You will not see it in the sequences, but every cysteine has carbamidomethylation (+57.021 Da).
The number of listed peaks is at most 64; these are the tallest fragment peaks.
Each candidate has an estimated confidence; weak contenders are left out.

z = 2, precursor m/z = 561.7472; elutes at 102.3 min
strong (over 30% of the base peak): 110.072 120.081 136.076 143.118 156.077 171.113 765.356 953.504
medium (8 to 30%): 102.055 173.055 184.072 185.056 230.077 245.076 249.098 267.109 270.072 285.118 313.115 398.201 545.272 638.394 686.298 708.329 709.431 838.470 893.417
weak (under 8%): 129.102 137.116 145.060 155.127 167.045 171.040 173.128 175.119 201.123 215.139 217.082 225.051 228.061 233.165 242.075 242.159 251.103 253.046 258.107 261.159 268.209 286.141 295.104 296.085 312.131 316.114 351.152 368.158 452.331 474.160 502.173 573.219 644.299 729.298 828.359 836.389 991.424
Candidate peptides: {"NN[Deamidated]GAGYFLEH": "probable", "N[Deamidated]NGAGYFLEH": "unlikely"}
These differ only in where the modification sits.
Share of listed intensity explained: 48%
Protein match: Cytochrome b-c1 complex subunit 1, mitochondrial (UQCRC1, P31930)
Protein positions: 86-95
Organism: Homo sapiens
Observed mass: 1121.480 Da
Residues whose order the peaks leave open: N1-N2
Peak labels for the first candidate: immonium E = 102.055, immonium H = 110.072, immonium F = 120.081, immonium Y = 136.076, internal N[Deamidated]G-CO = 145.060, y1 = 156.077, internal N[Deamidated]G = 173.055, b2 = 230.077, internal FL-CO = 233.165, internal FL = 261.159, y2-H2O = 267.109, b3-NH3 = 270.072, y2 = 285.118, internal GYF = 368.158, y3 = 398.201, y4 = 545.272, y5 = 708.329, y6 = 765.356, y7 = 836.389, y8 = 893.417, y9-NH3 = 991.424

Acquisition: The sample comes from Homo sapiens. Recorded for this sample: material: formalin-fixed paraffin-embedded tumor tissue; clinical group: diffuse large B-cell lymphoma; mixed: patient tumor and super-SILAC cell line standard; extract: tryptic peptides, strong anion exchange fractionation. Fragmentation: HCD.